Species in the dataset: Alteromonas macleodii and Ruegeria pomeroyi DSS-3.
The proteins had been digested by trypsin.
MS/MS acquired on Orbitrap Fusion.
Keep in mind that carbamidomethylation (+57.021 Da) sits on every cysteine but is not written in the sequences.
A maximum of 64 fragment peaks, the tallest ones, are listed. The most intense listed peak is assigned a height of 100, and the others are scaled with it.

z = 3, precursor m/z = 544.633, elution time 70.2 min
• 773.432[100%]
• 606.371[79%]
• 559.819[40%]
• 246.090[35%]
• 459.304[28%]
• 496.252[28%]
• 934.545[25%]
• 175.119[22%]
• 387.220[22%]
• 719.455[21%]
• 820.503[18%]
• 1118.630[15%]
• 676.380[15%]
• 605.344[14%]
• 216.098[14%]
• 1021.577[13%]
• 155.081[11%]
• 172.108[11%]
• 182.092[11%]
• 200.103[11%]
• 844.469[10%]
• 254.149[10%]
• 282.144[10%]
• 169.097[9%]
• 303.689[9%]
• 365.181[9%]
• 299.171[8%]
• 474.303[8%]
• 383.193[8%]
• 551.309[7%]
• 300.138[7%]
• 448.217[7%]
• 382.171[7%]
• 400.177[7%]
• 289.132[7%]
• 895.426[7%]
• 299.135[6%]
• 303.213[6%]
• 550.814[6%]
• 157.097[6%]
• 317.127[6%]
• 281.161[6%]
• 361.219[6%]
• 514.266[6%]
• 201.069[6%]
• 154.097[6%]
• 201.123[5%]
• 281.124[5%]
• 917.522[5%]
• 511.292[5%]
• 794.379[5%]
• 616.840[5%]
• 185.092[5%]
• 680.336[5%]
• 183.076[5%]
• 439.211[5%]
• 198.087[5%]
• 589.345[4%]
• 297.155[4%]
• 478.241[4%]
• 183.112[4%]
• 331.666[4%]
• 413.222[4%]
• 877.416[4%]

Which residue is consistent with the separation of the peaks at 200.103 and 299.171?
With a residue mass of 99.068, valine (V) matches the gap of 99.068.

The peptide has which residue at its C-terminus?
It is arginine (R).

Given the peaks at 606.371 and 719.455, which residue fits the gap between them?
The gap amounts to 113.084; the matching residue is leucine or isoleucine (L/I) at residue mass 113.084.

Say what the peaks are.
175.119 [y1 +R]; 303.213 [y2 +K]; 459.304 [y4 +GV]; 606.371 [y5 +F]; 303.689 [y5^2]; 719.455 [y6 +I]; 820.503 [y7 +T]; 934.545 [y8 +N]; 1021.577 [y9 +S]; 511.292 [y9^2]; 1118.630 [y10 +P]; 559.819 [y10^2]; 616.840 [y11^2 +N]; 200.103 [b2 +QA]; 299.171 [b3 +V]; 514.266 [b5 +TN]; 589.345 [y5-NH3]; 917.522 [y8-NH3]; 550.814 [y10-H2O^2]; 551.309 [y10-NH3^2]; 182.092 [b2-H2O]; 183.076 [b2-NH3]; 281.161 [b3-H2O]; 282.144 [b3-NH3]; 383.193 [b4-NH3]; 496.252 [b5-H2O]; 680.336 [b7-H2O]; 794.379 [b8-H2O]; 895.426 [b9-H2O]; 172.108 [a2]; 157.097 [internal GV]; 183.112 [internal VT-H2O]; 185.092 [internal PS]; 198.087 [internal TN-H2O]; 201.123 [internal VT]; 216.098 [internal TN]; 281.124 [internal NPS-H2O]; 299.135 [internal NPS]

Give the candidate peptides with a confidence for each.
  QAVTNPSNTIFGVKR (confidence 99%)
Looks chimeric with: GGMAPAMIVSR (2+, m/z 545.28): 246.090 [b3]; 317.127 [b4]; 361.219 [y3]; 474.303 [y4]; 605.344 [y5]; 676.380 [y6]; 773.432 [y7]; 844.469 [y8]